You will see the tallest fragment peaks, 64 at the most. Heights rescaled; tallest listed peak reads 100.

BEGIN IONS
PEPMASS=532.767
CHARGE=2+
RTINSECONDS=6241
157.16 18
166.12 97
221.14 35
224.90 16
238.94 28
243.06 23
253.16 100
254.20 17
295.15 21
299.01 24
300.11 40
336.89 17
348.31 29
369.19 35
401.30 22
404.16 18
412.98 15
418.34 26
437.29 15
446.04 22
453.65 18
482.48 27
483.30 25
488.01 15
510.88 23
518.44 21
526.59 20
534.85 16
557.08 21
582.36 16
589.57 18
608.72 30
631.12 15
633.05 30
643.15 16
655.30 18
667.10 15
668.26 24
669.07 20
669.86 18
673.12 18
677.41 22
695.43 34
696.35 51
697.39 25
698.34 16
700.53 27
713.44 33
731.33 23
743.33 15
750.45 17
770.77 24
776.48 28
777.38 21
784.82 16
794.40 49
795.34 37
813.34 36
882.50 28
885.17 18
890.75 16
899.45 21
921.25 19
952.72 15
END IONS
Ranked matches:
1) VGPDLGSSVSF 99%
Modified residues: none; Explained intensity: 29%; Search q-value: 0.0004; Species: Homo sapiens; Cleavage: one end was not made by the enzyme
Annotated peaks: 157.16: b2 | 166.12: y1 | 253.16: y2 | 254.20: b3 | 369.19: b4 | 695.43: b8-H2O | 696.35: y7 | 697.39: y7 M+1 | 713.44: b8 | 794.40: b9-H2O | 899.45: b10

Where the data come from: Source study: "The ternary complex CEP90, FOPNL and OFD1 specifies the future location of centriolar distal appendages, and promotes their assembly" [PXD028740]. Sample origin: Homo sapiens. Experimental condition: strain: HEK293 Flp-In T-REx; material: centrosome-nucleus complexes; extract: streptavidin pull-down (BioID). Proteins were subjected to digestion with trypsin. Measured on Orbitrap Fusion (CID). MS2 resolution: low (0.5 m/z tolerance).